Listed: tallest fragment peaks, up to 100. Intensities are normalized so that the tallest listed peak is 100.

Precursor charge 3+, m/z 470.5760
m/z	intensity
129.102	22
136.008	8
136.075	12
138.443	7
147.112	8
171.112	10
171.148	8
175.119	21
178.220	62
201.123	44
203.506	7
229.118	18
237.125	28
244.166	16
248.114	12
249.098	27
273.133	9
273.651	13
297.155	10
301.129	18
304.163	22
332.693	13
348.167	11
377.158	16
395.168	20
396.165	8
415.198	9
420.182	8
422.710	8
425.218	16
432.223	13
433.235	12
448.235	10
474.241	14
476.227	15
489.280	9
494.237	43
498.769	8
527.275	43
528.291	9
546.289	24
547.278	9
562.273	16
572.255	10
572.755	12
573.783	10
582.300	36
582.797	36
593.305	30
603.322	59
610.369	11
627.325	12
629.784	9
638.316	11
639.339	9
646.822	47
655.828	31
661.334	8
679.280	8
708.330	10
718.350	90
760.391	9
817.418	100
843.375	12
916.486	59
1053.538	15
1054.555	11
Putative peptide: VEQHVVDGK(gg)ER (0.99)
Modifications: a diglycine remnant of ubiquitin on K9
Elemental formula: C58H96N20O21
Mass error: +0.2 ppm
Explained intensity: 57%
Bonds covered: 10 of 10
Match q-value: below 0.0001
Protein: RNA-splicing ligase RtcB homolog (RTCB, Q9Y3I0)
Taxon: Homo sapiens
Neutral mass: 1408.706 Da
Interpreted peaks: {"817.418": "y6", "718.350": "y5", "916.486": "y7", "603.322": "y4", "646.822": "y10-H2O++", "201.123": "a2", "527.275": "y8++", "494.237": "b4", "582.797": "y9-NH3++", "582.300": "y9-H2O++", "655.828": "y10++", "593.305": "b5", "304.163": "y2", "175.119": "y1", "395.168": "internal-EQH", "229.118": "b2", "377.158": "internal-EQH-H2O", "1053.538": "y8", "476.227": "b4-H2O", "273.651": "y3++", "297.155": "b5++", "528.291": "y3-H2O"}

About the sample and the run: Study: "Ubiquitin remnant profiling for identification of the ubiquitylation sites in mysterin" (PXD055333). The sample analysed here came from Homo sapiens. Conditions of this sample: strain: HEK293T; material: cells; extract: K-ε-GG ubiquitin remnant peptide enrichment. Digestion was done with trypsin. For these measurements the instrument was Orbitrap Fusion Lumos and fragmentation was done by HCD.